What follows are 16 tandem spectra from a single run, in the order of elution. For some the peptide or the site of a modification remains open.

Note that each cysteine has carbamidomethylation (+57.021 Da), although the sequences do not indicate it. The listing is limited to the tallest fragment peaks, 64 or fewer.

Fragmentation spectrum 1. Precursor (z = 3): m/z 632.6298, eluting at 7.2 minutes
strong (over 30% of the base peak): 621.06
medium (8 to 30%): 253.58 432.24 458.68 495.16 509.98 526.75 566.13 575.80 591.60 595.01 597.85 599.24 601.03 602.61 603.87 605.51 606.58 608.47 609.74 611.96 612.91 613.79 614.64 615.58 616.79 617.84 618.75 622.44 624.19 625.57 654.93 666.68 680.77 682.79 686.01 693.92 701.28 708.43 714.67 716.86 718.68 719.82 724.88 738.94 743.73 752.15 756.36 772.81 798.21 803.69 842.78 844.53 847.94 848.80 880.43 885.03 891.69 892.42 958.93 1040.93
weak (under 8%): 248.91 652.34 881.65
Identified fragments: 624.19: y5, 880.43: y8, 526.75: y10^2+, 591.60: y11^2+, 719.82: y13^2+, 844.53: b7, 608.47: b11^2+, 693.92: b13^2+
Likeliest peptide: LSEQKEEN[Deamidated]GQAGNPEHK
Assignment confidence: favoured, 75%
Could also be: LSEQKEENGQ[Deamidated]AGNPEHK [outside chance, 15%]
The peaks do not settle the modification site.
Protein: DNA helicase RecQ (C8U37_1243, A0A2T5IB84)
Residues: 605-621
Protein's organism: Trichococcus patagoniensis
Precursor neutral mass: 1894.868 Da

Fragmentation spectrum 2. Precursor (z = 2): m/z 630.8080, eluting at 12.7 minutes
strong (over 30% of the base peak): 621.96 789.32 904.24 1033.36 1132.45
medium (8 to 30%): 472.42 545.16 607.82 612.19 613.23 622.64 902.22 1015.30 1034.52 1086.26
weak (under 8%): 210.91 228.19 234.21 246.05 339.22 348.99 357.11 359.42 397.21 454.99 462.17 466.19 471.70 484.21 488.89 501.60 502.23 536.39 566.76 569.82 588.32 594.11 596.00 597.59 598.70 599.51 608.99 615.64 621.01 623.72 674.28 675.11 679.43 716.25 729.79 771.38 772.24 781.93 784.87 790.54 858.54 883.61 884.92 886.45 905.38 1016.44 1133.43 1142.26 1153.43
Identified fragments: 246.05: y2, 545.16: y5, 674.28: y6, 789.32: y7, 904.24: y8, 1033.36: y9, 1132.45: y10, 566.76: y10^2+, 357.11: b3, 472.42: b4, 716.25: b6, 902.22: b8, 1015.30: b9, 1086.26: b10, 771.38: y7-H2O, 886.45: y8-H2O, 339.22: b3-H2O, 454.99: b4-NH3, 621.96: precursor-H2O^2+, 622.64: precursor-NH3^2+, 905.38: y8 iso1, 1034.52: y9 iso1, 1133.43: y10 iso1
Likeliest peptide: KVEDS[Formyl]EGEIAR
Assignment confidence: probable, 90%
Cleavages seen: 9 of 10
Protein: Phosphoenolpyruvate-protein phosphotransferase (C8U37_10192, A0A2T5IR09)
Residues: 33-43
Protein's organism: Trichococcus patagoniensis
Precursor neutral mass: 1259.601 Da

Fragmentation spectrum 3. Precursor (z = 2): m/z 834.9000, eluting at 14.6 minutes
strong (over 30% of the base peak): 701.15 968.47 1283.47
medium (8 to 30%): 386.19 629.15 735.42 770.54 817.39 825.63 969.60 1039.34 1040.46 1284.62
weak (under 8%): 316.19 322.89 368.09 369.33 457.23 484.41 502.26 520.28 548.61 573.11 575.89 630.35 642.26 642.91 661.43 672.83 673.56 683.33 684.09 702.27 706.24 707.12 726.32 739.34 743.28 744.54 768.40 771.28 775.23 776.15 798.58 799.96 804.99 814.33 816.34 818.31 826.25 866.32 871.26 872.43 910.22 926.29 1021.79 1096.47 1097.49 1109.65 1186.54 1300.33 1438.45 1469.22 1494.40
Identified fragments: 629.15: y5, 743.28: y6, 814.33: y7, 871.26: y8, 968.47: y9, 1039.34: y10, 520.28: y10^2+, 1186.54: y11, 1283.47: y12, 735.42: y14^2+, 386.19: b4, 701.15: b7, 798.58: b8, 926.29: b10, 368.09: b4-H2O, 683.33: b7-H2O, 770.54: y15^2+ or a8, 825.63: precursor-H2O^2+, 702.27: b7 iso1, 872.43: y8 iso1, 969.60: y9 iso1, 1284.62: y12 iso1
Likeliest peptide: KAGEPFAPGANPM[Dioxidation]HGR
Assignment confidence: probable, 85%
Could also be: anything else [outside chance, 15%]
Cleavages seen: 9 of 15
Protein: Formate acetyltransferase (C8U37_10827, A0A2T5IKY9)
Residues: 612-627
Protein's organism: Trichococcus patagoniensis
Precursor neutral mass: 1667.785 Da

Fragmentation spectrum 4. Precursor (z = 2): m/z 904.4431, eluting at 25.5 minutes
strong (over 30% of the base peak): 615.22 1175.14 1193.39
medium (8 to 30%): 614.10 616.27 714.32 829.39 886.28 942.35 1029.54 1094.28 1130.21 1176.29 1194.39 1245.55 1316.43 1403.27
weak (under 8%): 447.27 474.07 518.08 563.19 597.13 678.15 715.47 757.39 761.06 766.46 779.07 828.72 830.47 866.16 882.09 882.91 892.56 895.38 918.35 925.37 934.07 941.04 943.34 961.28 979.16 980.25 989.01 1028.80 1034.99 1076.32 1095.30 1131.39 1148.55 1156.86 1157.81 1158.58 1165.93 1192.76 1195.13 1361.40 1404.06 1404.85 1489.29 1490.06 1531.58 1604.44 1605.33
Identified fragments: 447.27: y4, 518.08: y5, 615.22: y6, 714.32: y7, 829.39: y8, 942.35: y9, 1029.54: y10, 1130.21: y11, 1245.55: y12, 1316.43: y13, 1403.27: y14, 1531.58: y16, 766.46: y16^2+, 563.19: b6, 678.15: b7, 779.07: b8, 866.16: b9, 979.16: b10, 1094.28: b11, 1193.39: b12, 1361.40: b14, 1604.44: b16, 597.13: y6-H2O, 925.37: y9-NH3, 614.10: y12-H2O^2+, 474.07: b5-H2O, 761.06: b8-H2O, 961.28: b10-H2O, 1076.32: b11-H2O, 895.38: precursor-H2O^2+, 616.27: y6 iso1, 715.47: y7 iso1, 830.47: y8 iso1, 943.34: y9 iso1, 980.25: b10 iso1, 1095.30: b11 iso1, 1131.39: y11 iso1, 1194.39: b12 iso1, 1605.33: b16 iso1
Likeliest peptide: YLGASADTSLDVPAQN[Deamidated]GK
Assignment confidence: probable, 95%
Cleavages seen: 13 of 17
Protein: Amino acid ABC transporter substrate-binding protein (PAAT family) /amino acid ABC transporter membrane protein (PAAT family) (C8U37_12315, A0A2T5IBW2)
Residues: 255-272
Protein's organism: Trichococcus patagoniensis
Precursor neutral mass: 1806.872 Da

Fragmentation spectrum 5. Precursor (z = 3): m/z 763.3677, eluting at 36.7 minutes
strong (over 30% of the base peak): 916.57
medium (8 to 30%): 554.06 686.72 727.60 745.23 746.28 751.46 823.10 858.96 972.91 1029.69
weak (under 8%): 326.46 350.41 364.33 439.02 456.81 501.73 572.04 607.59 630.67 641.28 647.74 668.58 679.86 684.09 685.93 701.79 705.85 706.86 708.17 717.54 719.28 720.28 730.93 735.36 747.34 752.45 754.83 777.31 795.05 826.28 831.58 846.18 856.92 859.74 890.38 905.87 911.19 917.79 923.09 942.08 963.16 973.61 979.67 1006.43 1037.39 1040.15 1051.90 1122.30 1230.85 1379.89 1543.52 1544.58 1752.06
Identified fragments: 727.60: y6, 364.33: y6^2+, 890.38: y7, 823.10: y13^2+, 858.96: y14^2+, 916.57: y15^2+, 972.91: y16^2+, 1029.69: y17^2+, 686.72: y17^3+
Likeliest peptide: ETLLDAM[Dioxidation]DHPENYPQLTIR
Assignment confidence: probable, 85%
Could also be: anything else [outside chance, 15%]
Cleavages seen: 7 of 18
Protein: Formate acetyltransferase (C8U37_10827, A0A2T5IKY9)
Residues: 696-714
Protein's organism: Trichococcus patagoniensis
Precursor neutral mass: 2287.081 Da

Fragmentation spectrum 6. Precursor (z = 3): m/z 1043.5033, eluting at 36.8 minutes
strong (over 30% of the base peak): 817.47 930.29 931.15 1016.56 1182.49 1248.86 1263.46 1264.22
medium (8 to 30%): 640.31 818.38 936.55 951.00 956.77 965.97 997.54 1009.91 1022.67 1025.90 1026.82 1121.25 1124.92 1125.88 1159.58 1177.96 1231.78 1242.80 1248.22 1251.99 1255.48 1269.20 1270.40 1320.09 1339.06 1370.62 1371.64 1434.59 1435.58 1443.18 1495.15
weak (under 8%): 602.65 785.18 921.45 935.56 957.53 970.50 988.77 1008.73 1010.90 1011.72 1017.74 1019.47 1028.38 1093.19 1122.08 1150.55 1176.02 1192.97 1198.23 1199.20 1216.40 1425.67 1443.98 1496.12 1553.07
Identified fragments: 817.47: y13^2+, 930.29: y15^2+, 965.97: y16^2+, 1124.92: y19^2+, 1182.49: y20^2+, 1263.46: y21^2+, 1320.09: y22^2+, 1370.62: y23^2+, 935.56: b16^2+, 1443.18: b24^2+, 921.45: y15-H2O^2+, 1425.67: y24-H2O^2+, 1248.86: b21-H2O^2+
Likeliest peptide: FLQTLYNM[Oxidation]GNAPEPNM[Dioxidation]TLMWNEKLPK
Assignment confidence: outside chance, 20%
Could also be: FLQTLYNM[Oxidation]GNAPEPNMTLM[Dioxidation]WNEKLPK [outside chance, 10%]; FLQTLYNM[Oxidation]GNAPEPNMTLMW[Dioxidation]NEKLPK [outside chance, 5%]; anything else [favoured, 65%]
The peaks do not settle the modification site.
Precursor neutral mass: 3127.488 Da

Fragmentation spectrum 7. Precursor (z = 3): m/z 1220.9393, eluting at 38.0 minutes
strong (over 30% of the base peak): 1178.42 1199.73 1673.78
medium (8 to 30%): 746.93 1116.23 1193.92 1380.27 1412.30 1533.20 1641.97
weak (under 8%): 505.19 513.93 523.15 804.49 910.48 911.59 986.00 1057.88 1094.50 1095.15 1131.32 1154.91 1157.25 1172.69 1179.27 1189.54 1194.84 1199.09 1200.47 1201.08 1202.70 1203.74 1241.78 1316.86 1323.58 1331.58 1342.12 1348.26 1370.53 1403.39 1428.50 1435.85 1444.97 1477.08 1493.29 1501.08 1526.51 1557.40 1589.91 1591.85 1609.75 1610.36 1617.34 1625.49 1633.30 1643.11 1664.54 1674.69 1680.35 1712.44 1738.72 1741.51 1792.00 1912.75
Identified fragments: 505.19: y4, 746.93: y13^2+, 804.49: y14^2+, 910.48: y16^2+, 1412.30: y25^2+, 1533.20: y27^2+, 1625.49: y29^2+, 1673.78: y30^2+, 1116.23: y30^3+, 1178.42: y32^3+, 1641.97: b15, 1199.73: y11-NH3, 1643.11: b15 iso1
Likeliest peptide: KADPAILEPM[Dioxidation]MAVEITVPDDYLGDVM[Oxidation]GHVSSRR
Assignment confidence: outside chance, 20%
Could also be: KADPAILEPMM[Dioxidation]AVEITVPDDYLGDVM[Oxidation]GHVSSRR [outside chance, 20%]; anything else [uncertain, 60%]
The peaks do not settle the modification site.
Precursor neutral mass: 3659.796 Da

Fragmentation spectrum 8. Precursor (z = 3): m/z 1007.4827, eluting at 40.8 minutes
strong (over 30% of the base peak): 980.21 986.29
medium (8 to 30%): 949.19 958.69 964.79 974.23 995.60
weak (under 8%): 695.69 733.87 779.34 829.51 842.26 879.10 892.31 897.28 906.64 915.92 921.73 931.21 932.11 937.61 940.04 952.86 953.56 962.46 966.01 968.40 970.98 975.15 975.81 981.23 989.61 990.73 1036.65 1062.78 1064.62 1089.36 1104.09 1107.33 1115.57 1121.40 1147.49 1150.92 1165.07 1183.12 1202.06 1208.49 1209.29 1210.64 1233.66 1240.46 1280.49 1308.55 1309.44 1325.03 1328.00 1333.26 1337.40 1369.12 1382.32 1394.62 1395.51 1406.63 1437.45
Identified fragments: 779.34: y7, 949.19: y9, 1104.09: y21^2+, 1147.49: y22^2+, 1183.12: y23^2+, 1308.55: y25^2+, 964.79: y27^3+, 1337.40: b12, 980.21: b18^2+, 1121.40: b21^2+, 1165.07: b22^2+, 1369.12: b26^2+, 958.69: b27^3+ or y27-H2O^3+
Likeliest peptide: EKM[Oxidation]HNASTMAGM[Dioxidation]AFANAFLGISHSIAHK
Assignment confidence: uncertain, 50%
Could also be: EKM[Oxidation]HNASTM[Dioxidation]AGMAFANAFLGISHSIAHK [outside chance, 35%]; anything else [outside chance, 15%]
The peaks do not settle the modification site.
Protein: Aldehyde-alcohol dehydrogenase (C8U37_1337, A0A2T5I843)
Residues: 707-734
Protein's organism: Trichococcus patagoniensis
Precursor neutral mass: 3019.426 Da

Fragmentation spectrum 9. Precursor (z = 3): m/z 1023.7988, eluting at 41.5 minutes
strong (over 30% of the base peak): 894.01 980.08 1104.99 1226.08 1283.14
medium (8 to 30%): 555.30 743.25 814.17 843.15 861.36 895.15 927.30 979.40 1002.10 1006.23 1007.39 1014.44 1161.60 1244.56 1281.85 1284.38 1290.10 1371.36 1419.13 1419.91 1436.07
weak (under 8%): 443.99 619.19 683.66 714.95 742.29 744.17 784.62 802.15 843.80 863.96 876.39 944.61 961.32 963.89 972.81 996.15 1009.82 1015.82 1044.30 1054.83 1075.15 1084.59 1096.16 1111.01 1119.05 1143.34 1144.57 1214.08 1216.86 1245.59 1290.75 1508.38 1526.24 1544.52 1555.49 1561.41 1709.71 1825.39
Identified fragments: 555.30: y5, 743.25: y7, 814.17: y8, 927.30: y9, 1014.44: y10, 1143.34: y11, 1244.56: y12, 894.01: y16^2+, 980.08: y18^2+, 1104.99: y20^2+, 1161.60: y21^2+, 1226.08: y22^2+, 1290.10: y23^2+, 1371.36: y24^2+, 1436.07: y25^2+, 619.19: b5, 861.36: b7, 1283.14: b11, 863.96: b14^2+, 963.89: b16^2+, 843.15: b7-H2O, 1006.23: b8-H2O, 1709.71: b14-NH3, 744.17: y7 iso1, 1245.59: y12 iso1
Likeliest peptide: TPEYQELYSGDPQW[Dioxidation]VTESIAGMAHDGR
Assignment confidence: probable, 90%
Cleavages seen: 16 of 26
Protein: Formate acetyltransferase (C8U37_10827, A0A2T5IKY9)
Residues: 309-335
Protein's organism: Trichococcus patagoniensis
Precursor neutral mass: 3068.375 Da

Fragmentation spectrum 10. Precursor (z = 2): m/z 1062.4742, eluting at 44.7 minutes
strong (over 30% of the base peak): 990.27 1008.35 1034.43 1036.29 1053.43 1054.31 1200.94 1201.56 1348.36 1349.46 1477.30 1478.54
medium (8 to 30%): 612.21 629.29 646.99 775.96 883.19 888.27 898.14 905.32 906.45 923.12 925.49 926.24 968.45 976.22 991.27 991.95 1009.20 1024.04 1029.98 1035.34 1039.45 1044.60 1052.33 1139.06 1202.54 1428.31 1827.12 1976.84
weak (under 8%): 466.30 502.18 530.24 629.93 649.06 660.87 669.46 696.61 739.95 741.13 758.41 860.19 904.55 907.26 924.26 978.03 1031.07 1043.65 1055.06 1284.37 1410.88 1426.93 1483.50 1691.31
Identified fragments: 1054.31: y9, 1201.56: y10, 1348.36: y11, 1477.30: y12, 925.49: y15^2+, 976.22: y16^2+, 646.99: b6, 775.96: b7, 923.12: b8, 629.29: b6-H2O, 629.93: b6-NH3, 905.32: b8-H2O, 1052.33: b9-H2O, 1053.43: precursor-H2O^2+, 924.26: b8 iso1, 1202.54: y10 iso1, 1349.46: y11 iso1
Likeliest peptide: TATCNVEFFPM[Oxidation]LCGS[Formyl]AFK
Assignment confidence: outside chance, 35%
Could also be: anything else [favoured, 65%]
Precursor neutral mass: 2122.934 Da

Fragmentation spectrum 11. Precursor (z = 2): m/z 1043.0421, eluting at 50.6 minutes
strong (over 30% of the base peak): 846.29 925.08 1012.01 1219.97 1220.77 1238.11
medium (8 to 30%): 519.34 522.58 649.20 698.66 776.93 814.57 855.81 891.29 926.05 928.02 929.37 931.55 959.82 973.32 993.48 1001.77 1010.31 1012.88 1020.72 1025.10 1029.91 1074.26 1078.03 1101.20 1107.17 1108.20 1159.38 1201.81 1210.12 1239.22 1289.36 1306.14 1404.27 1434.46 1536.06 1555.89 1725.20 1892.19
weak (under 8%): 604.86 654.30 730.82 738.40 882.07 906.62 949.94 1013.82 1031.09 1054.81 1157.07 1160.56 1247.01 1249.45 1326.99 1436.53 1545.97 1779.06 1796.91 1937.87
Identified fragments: 846.29: y7, 1159.38: y10, 855.81: y14^2+, 929.37: y15^2+, 925.08: b7, 1238.11: b10, 1796.91: b15, 1107.17: b9-H2O, 1010.31: a8, 926.05: b7 iso1, 1108.20: b9-H2O iso1, 1160.56: y10 iso1, 1239.22: b10 iso1
Likeliest peptide: IIFM[Oxidation]DCELSLPNLYAIR picked at isotope +1
Assignment confidence: favoured, 70%
Could also be: anything else [outside chance, 30%]
Precursor neutral mass: 2084.070 Da (M+1 peak)

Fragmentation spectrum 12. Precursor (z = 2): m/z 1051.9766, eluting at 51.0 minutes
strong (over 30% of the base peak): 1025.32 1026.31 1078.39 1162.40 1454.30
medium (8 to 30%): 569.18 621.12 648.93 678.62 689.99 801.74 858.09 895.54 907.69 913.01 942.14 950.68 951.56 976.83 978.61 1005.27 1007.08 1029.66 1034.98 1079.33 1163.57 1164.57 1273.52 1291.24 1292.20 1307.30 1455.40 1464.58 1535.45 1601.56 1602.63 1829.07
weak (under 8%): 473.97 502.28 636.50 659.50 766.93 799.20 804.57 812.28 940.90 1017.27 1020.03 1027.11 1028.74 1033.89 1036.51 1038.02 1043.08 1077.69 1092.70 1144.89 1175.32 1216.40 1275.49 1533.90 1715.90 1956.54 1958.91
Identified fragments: 569.18: y5, 799.20: y7, 1025.32: y9, 1162.40: y10, 1454.30: y12, 1601.56: y13, 801.74: y13^2+, 858.09: y14^2+, 950.68: y15^2+, 502.28: b4, 812.28: b6, 1078.39: b8, 1175.32: b9, 1273.52: y11-H2O, 621.12: a5, 1043.08: precursor-H2O^2+, 1026.31: y9 iso1, 1079.33: b8 iso1, 1163.57: y10 iso1, 1455.40: y12 iso1, 1602.63: y13 iso1
Likeliest peptide: AMWLFYEHPES[Formyl]DFFGAK
Assignment confidence: probable, 85%
Could also be: anything else [outside chance, 15%]
Cleavages seen: 10 of 16
Protein: Aldehyde-alcohol dehydrogenase (C8U37_1337, A0A2T5I843)
Residues: 563-579
Protein's organism: Trichococcus patagoniensis
Precursor neutral mass: 2101.939 Da

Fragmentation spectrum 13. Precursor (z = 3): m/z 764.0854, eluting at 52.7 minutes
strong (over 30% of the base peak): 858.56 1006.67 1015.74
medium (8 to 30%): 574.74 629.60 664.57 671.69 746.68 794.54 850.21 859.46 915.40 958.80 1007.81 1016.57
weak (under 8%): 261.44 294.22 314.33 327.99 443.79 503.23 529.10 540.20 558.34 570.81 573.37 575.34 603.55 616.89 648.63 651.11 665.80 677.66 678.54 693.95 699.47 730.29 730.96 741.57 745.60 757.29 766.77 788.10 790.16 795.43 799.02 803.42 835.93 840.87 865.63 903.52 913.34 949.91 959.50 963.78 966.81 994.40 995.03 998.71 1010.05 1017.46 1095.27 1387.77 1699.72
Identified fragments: 503.23: y4, 1387.77: y13, 794.54: y15^2+, 858.56: y16^2+, 915.40: y17^2+, 958.80: y18^2+, 1015.74: y19^2+, 575.34: b5, 903.52: b8, 1006.67: y19-H2O^2+, 558.34: b5-NH3, 671.69: y19-H2O^3+ or y19-NH3^3+
Likeliest peptide: FINSLQEAATATDLALKVT[Formyl]QK
Assignment confidence: uncertain, 60%
Could also be: FINSLQEAATAT[Formyl]DLALKVTQK [outside chance, 10%]; FINSLQEAAT[Formyl]ATDLALKVTQK [outside chance, 5%]; anything else [outside chance, 25%]
The peaks do not settle the modification site.
Precursor neutral mass: 2289.234 Da

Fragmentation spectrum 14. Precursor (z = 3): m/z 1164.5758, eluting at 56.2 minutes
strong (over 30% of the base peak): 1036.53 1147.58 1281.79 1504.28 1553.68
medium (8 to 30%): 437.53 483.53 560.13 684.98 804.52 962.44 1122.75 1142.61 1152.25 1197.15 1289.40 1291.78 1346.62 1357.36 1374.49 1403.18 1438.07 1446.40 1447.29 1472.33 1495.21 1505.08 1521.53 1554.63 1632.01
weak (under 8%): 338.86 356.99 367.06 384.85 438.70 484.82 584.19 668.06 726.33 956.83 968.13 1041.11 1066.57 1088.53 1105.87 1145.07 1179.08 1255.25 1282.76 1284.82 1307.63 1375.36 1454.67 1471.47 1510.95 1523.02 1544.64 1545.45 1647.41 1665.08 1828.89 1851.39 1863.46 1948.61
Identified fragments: 1521.53: y14, 1147.58: y20^2+, 1197.15: y21^2+, 1281.79: y23^2+, 1346.62: y24^2+, 1403.18: y26^2+, 1446.40: y27^2+, 1504.28: y28^2+, 1553.68: y29^2+, 1036.53: y29^3+, 1632.01: y31^2+, 1088.53: y31^3+, 1495.21: y28-H2O^2+, 367.06: b4-H2O, 1374.49: y13 or y25^2+, 1438.07: y27-H2O^2+ or y27-NH3^2+
Likeliest peptide: EVGVVDSGGQGLVYIYEGFM[Oxidation]ESLTGEKVPSAEK picked at isotope +1
Assignment confidence: probable, 85%
Could also be: anything else [outside chance, 15%]
Cleavages seen: 10 of 32
Protein: DhaL domain-containing protein (C8U37_12628, A0A2T5IAE7)
Residues: 181-213
Protein's organism: Trichococcus patagoniensis
Precursor neutral mass: 3490.706 Da (M+1 peak)

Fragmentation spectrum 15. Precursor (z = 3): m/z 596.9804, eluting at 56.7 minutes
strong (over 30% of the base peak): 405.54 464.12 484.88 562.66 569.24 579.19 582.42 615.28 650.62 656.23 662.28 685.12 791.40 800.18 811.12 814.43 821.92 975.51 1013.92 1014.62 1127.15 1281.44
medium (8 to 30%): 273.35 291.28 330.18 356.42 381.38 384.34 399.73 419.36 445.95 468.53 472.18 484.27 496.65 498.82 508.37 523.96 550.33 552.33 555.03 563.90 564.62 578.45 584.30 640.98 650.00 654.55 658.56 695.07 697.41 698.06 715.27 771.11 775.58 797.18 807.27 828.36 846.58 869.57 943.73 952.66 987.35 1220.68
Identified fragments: 662.28: y6, 775.58: y7, 846.58: y8, 975.51: y9, 715.27: b7, 814.43: b8, 1014.62: b10, 564.62: b11^2+, 650.62: b13^2+, 821.92: b16^2+, 584.30: b6-H2O, 498.82: b10-H2O^2+, 472.18: b9^2+ or y4-H2O
Likeliest peptide: GNTT[Formyl]AELVEALATEITK
Assignment confidence: outside chance, 20%
Could also be: GNT[Formyl]TAELVEALATEITK [outside chance, 20%]; anything else [uncertain, 60%]
The peaks do not settle the modification site.
Precursor neutral mass: 1787.919 Da

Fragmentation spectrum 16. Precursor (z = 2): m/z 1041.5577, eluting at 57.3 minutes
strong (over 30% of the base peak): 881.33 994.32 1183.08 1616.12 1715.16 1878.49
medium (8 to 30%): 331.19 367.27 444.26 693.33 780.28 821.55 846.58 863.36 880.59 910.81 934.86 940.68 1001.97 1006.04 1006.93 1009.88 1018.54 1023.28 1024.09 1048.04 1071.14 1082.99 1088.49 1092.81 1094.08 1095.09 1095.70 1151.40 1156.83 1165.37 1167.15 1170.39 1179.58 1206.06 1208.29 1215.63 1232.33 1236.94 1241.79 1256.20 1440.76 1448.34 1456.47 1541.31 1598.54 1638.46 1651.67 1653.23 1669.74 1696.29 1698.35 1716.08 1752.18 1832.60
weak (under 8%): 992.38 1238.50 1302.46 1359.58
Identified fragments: 367.27: y3, 693.33: y6, 780.28: y7, 881.33: y8, 994.32: y9, 1095.70: y10, 331.19: b3, 444.26: b4, 1088.49: b10, 1302.46: b12, 863.36: y8-H2O
Likeliest peptide: NSEITTS[Formyl]ILTITSNIVYGK
Assignment confidence: uncertain, 40%
Could also be: NSEITT[Formyl]SILTITSNIVYGK [outside chance, 20%]; NSEIT[Formyl]TSILTITSNIVYGK [outside chance, 15%]; NSEITTSILT[Formyl]ITSNIVYGK [outside chance, 5%]; anything else [outside chance, 20%]
The peaks do not settle the modification site.
Precursor neutral mass: 2081.101 Da

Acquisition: Species of origin: Trichococcus patagoniensis. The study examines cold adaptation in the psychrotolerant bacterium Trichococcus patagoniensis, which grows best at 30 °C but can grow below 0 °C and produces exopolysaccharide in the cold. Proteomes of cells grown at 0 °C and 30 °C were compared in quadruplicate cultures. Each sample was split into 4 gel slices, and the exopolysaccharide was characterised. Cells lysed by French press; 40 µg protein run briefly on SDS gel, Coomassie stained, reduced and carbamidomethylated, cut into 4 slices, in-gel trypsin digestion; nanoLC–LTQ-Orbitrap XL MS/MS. The sample: strain: DSM 18806T; material: cells; treatment: growth at 30 °C; extract: French press lysate, in-gel tryptic digest; fraction: gel slice a. Proteins were digested with trypsin. Fragmentation was done with CID. MS2 resolution: low (0.5 m/z tolerance).